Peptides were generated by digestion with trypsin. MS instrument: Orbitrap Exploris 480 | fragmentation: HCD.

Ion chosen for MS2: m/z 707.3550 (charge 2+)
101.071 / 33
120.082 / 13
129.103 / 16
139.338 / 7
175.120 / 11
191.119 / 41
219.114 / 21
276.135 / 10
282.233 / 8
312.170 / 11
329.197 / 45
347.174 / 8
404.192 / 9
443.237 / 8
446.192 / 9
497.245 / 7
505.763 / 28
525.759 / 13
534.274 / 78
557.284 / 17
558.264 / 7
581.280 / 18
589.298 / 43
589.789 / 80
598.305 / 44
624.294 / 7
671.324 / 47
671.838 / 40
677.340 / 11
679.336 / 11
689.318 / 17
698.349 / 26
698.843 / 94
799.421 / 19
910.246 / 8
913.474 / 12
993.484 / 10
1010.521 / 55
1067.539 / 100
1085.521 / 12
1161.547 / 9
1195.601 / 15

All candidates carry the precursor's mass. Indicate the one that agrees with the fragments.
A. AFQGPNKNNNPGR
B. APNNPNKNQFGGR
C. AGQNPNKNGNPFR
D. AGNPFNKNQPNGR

A

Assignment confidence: 0.99
Assigned peaks:
* 1067.539 = y10
* 698.843 = p-NH3²⁺
* 589.789 = y11-NH3²⁺
* 534.274 = y10²⁺
* 1010.521 = y9
* 671.324 = y6
* 329.197 = y3
* 598.305 = y11²⁺
* 191.119 = a2
* 671.838 = y12²⁺
* 101.071 = Imm-Q
* 505.763 = y9²⁺
* 698.349 = p-H2O²⁺
* 219.114 = b2
* 799.421 = y7
* 557.284 = y5
* 1195.601 = y11
* 120.082 = Imm-F
* 525.759 = y10-NH3²⁺
* 913.474 = y8
* 1085.521 = b10
* 175.120 = y1
* 312.170 = y3-NH3
* 276.135 = FQ internal
* 993.484 = y9-NH3
* 404.192 = b4
* 443.237 = y4
* 347.174 = b3
* 497.245 = y9-NH3²⁺